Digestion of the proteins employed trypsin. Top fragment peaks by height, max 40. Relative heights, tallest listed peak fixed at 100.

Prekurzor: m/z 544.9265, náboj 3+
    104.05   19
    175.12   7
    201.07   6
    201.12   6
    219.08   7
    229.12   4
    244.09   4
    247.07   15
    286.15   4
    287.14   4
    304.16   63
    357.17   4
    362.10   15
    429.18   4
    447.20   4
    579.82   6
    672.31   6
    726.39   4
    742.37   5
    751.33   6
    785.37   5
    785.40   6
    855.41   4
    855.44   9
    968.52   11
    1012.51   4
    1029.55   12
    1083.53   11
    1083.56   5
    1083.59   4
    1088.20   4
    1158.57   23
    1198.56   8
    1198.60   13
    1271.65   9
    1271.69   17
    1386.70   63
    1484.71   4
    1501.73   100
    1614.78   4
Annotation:
- y1 +R, 175.12
- y2 +E, 304.16
- y8, 1029.55
- y9 +E, 1158.57
- y10 +I, 1271.69
- y11 +D, 1386.70
- y12 +D, 1501.73
- b2 +MD, 247.07
- b3 +D, 362.10
- y2-H2O, 286.15
- y2-NH3, 287.14
- y5-NH3, 672.31
- y6-NH3, 785.40
- y8-NH3, 1012.51
- y12-NH3, 1484.71
- y12-H2O^2, 742.37
- a2, 219.08
- internal EN, 244.09
- internal IEN, 357.17
- imm M, 104.05
Peptide candidates:
  MDDIENIINRDER | 99%
Modifications: none; Mass error: +0.2 ppm; Measured neutral mass: 1631.758 Da